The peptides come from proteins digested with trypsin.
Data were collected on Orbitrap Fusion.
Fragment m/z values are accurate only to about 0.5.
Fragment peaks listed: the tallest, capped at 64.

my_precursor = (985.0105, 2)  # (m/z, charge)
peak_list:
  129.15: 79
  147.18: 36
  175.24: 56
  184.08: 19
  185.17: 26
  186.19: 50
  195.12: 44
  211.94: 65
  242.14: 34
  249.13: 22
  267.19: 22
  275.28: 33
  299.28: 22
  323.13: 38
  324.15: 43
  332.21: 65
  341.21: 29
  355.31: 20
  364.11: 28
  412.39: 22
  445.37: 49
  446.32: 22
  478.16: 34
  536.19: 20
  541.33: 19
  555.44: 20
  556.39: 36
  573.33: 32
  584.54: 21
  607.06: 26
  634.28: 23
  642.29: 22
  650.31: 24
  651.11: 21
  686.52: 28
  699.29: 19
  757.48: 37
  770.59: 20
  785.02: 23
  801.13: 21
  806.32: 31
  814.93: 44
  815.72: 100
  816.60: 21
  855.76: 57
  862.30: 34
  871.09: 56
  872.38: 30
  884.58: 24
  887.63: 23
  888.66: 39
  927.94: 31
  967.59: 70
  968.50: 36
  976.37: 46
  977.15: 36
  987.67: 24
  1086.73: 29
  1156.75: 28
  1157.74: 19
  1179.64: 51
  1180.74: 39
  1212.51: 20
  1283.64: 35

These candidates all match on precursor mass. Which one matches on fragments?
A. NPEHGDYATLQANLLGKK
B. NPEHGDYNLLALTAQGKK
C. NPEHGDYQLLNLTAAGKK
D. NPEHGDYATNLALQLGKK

Selected: D, NPEHGDYATNLALQLGKK. Matches (b and y ions) = 13 for A, 11 for B, 11 for C and 20 for D.

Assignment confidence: 99%
Peak assignments:
- 129.15: y1-H2O
- 332.21: y3
- 445.37: y4
- 976.37: prec-H2O++
- 195.12: b2-NH3
- 814.93: y15++
- 324.15: b3-NH3
- 323.13: b3-H2O
- 757.48: y7
- 147.18: y1
- 1283.64: b12
- 478.16: b4
- 275.28: y2
- 573.33: y5
- 927.94: y17++
- 341.21: b3
- 1156.75: y11
- 686.52: y6
- 650.31: b6
- 642.29: b12++
- 555.44: y5-H2O
- 1212.51: b11
- 184.08: a2
- 1157.74: y11 13C